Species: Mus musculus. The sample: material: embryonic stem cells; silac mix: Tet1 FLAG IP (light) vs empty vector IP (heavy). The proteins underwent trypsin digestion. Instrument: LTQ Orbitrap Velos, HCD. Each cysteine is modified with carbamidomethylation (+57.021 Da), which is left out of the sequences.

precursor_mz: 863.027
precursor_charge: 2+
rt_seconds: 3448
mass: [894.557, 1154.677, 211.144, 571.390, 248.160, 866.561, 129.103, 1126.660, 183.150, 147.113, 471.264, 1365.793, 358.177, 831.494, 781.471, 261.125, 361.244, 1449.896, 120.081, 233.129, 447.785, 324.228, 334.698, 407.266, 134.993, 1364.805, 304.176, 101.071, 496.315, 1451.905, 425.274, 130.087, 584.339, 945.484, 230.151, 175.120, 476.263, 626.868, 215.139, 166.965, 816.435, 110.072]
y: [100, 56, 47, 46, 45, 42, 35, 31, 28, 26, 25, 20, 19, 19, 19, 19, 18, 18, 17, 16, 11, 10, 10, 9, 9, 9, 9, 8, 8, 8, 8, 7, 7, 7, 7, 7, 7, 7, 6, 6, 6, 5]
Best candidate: RFPVAPLIPYPLITK, 99%
Matched intensity: 80% | Cleavages seen: 8 of 14 | From protein: RNA-binding protein 25 (Rbm25, B2RY56) | Residues: 246-260 | Organism: Mus musculus
Annotation: 147.11 y1 | 248.16 y2 | 361.24 y3 | 571.39 y5 | 831.49 y7 | 304.18 b2 | 781.47 b7 | 894.56 b8 | 447.79 b8²⁺ | 496.32 b9²⁺ | 1154.68 b10 | 1364.81 b12 | 129.10 y1-H2O | 130.09 y1-NH3 | 230.15 y2-H2O | 866.56 a8 | 183.15 internal PL-CO | 211.14 internal PL | 215.14 internal IT | 233.13 internal PY-CO | 261.13 internal PY | 324.23 internal PLI | 358.18 internal PYP | 425.27 internal PLIT | 471.26 internal IPYP | 120.08 immonium F